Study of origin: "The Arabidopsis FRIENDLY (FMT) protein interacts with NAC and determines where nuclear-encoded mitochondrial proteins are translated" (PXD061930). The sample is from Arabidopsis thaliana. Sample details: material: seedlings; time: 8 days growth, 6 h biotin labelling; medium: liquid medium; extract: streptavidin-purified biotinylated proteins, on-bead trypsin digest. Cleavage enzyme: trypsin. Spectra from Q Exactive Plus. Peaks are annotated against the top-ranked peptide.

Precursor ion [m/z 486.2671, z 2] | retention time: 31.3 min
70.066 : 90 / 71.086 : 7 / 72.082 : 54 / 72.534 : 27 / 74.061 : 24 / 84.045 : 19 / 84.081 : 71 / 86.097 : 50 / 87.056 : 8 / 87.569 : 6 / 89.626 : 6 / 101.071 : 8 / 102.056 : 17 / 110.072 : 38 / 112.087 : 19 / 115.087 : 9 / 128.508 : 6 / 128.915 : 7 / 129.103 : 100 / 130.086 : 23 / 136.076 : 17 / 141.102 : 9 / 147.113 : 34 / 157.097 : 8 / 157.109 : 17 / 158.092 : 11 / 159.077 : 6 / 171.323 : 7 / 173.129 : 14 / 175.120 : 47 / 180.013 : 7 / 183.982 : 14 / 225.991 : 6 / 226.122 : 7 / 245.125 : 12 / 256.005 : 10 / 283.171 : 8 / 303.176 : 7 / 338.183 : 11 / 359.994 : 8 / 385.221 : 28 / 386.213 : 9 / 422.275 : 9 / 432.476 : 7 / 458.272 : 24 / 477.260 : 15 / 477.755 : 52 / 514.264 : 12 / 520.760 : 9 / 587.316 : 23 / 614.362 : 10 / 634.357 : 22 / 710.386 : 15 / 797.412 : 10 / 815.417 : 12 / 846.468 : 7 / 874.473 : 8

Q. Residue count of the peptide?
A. A total of 8 residues.

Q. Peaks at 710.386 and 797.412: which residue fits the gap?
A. Gap: 87.026 | Match: serine (S) | Residue mass: 87.032

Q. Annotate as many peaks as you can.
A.
m/z 175.120: y1
m/z 458.272: y4
m/z 587.316: y5
m/z 815.417: y7
m/z 385.221: b3
m/z 514.264: b4
m/z 710.386: b6
m/z 797.412: b7
m/z 157.109: y1-H2O
m/z 158.092: y1-NH3
m/z 245.125: y2-NH3
m/z 477.260: prec-H2O^2+
m/z 477.755: prec-NH3^2+
m/z 70.066: imm(P)
m/z 72.082: imm(V)
m/z 84.045: imm(E-H2O)
m/z 86.097: imm(L/I)
m/z 102.056: imm(E)
m/z 112.087: imm(R-NH3)

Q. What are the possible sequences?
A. RIDEPVSR
Assignment confidence: almost certain, 99%

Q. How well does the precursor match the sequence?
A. The mass error is +0.1 ppm, as the calculated m/z is 486.2671.